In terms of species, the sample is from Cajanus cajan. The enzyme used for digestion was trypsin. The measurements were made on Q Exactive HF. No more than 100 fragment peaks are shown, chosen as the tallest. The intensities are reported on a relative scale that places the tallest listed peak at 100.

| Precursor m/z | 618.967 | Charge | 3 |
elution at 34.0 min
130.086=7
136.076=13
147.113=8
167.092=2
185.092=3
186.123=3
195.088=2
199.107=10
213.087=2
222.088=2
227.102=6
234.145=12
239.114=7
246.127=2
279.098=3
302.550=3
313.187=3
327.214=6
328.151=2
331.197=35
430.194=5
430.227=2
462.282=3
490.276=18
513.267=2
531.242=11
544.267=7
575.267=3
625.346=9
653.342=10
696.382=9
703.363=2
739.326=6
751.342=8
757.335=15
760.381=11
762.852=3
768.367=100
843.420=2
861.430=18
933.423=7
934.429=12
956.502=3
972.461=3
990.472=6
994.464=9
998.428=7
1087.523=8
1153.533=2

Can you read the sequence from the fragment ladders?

Converting the precursor at m/z 618.967 (3+) to neutral mass gives 1853.879 Da.

y series read C-terminus first; origin at water plus a proton (19.018):
y1 147.113: +128.095 = K
y2 234.145: +87.032 = S
y3 331.197: +97.052 = P
y5 575.267: +244.070 = a gap that may be D + E, or M(+15.99) + P (this step gives no order)
y6 703.363: +128.096 = K
y7 760.381: +57.018 = G
y8 861.430: +101.049 = T
y9 990.472: +129.042 = E
y10 1087.523: +97.051 = P
Difference between MH+ and the last y ion: 767.36 = a stretch that the mass alone does not identify

b series, N-terminal residue first, counted from a proton (1.007):
b? 327.214: +326.207 = a stretch that the mass alone does not identify
b? 490.276: +163.062 = Y
b? 653.342: +163.066 = Y
b? 768.367: +115.025 = D
b? 994.464: +226.097 = a gap that may be E + P (this step gives no order)

Together the steps give <gap 326.207>YYDPETGK<gap 244.070>PSK, with each open stretch written as its mass.

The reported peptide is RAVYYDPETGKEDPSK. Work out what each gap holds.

326.207 = RAV (calculated 326.207)
244.070 = ED (calculated 244.070)
Peptide mass: 1853.880 Da (calculated).

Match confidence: 99%
Assignments:
y1	147.113
y2	234.145
y3	331.197
y5	575.267
y6	703.363
y7	760.381
y8	861.430
y9	990.472
y10	1087.523
y10++	544.267
b3	327.214
b4	490.276
b5	653.342
b6	768.367
b8	994.464
b13++	762.852
y1-NH3	130.086
y3-H2O	313.187
y8-H2O	843.420
y9-H2O	972.461
b6-NH3	751.342
a4	462.282
a5	625.346
internal PS	185.092
internal GK	186.123
internal PE-CO	199.107
internal DP	213.087
internal PE	227.102
internal YD	279.098
internal PET	328.151
internal GKED	430.194
internal PETGK	513.267
Imm-Y	136.076